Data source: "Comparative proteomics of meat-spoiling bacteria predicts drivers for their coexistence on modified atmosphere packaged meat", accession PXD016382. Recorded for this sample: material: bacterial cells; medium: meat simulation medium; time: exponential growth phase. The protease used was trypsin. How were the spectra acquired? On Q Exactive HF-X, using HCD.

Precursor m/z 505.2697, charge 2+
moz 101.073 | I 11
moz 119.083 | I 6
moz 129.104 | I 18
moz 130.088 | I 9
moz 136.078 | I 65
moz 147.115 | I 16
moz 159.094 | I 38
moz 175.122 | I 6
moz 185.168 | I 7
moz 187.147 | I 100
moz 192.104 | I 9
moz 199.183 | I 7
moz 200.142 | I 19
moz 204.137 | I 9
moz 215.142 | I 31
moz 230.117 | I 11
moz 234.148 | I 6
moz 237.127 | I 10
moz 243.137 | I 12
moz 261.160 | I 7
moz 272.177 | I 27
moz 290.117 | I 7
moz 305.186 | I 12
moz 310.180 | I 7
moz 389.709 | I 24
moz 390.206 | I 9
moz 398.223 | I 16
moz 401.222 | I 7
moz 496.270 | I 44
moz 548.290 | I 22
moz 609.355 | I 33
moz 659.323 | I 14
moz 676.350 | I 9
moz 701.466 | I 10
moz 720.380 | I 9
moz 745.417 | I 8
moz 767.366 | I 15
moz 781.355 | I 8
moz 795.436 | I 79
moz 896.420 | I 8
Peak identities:
147.115 y(1)
261.160 y(2)
390.206 y(3)
745.417 y(6)
130.088 y(1)-NH3
243.137 y(4)-H2O 2+
237.127 a(2)
136.078 imm Y
ID: YTELLENK (confidence 98%)
Molecular formula: C45H72N10O16
Mass error: +11.9 ppm
Bonds covered: 4 of 7
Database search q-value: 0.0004
Taxon: Carnobacterium maltaromaticum
Order taken from the database: Y1-T2, E3-L5